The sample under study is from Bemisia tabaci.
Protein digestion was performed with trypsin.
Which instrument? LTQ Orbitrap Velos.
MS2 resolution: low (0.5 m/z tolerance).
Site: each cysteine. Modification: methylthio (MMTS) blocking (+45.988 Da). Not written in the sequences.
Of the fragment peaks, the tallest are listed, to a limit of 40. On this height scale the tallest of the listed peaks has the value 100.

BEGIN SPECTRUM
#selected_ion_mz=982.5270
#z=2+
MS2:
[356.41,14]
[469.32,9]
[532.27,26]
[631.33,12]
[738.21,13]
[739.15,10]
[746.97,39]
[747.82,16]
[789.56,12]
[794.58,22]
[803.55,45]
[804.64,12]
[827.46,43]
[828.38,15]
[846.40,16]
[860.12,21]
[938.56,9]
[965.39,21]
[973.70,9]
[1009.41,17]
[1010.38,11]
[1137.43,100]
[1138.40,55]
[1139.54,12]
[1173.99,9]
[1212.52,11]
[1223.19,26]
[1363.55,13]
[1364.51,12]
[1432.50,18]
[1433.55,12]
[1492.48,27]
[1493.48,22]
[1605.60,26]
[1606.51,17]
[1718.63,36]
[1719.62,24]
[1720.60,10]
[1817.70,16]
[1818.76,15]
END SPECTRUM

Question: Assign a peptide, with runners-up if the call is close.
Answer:
1) LRFDVSQYQPEEIIVK [near certain, 99%]

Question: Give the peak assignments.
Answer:
ion	m/z
y8-H2O++	469.32
b4	532.27
b5	631.33
b12++	746.97
b13++	803.55
y7	827.46
b7	846.40
b14++	860.12
prec-H2O++	973.70
b8	1009.41
b8 13C	1010.38
b9	1137.43
b9 13C	1138.40
b11	1363.55
b11 13C	1364.51
y12	1432.50
y12 13C	1433.55
b12	1492.48
b12 13C	1493.48
b13	1605.60
b13 13C	1606.51
b14	1718.63
b14 13C	1719.62
b15	1817.70
b15 13C	1818.76

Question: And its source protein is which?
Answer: SHSP domain-containing protein (BEMITA_LOCUS8187, A0A9P0F2N6), residues 112 to 127.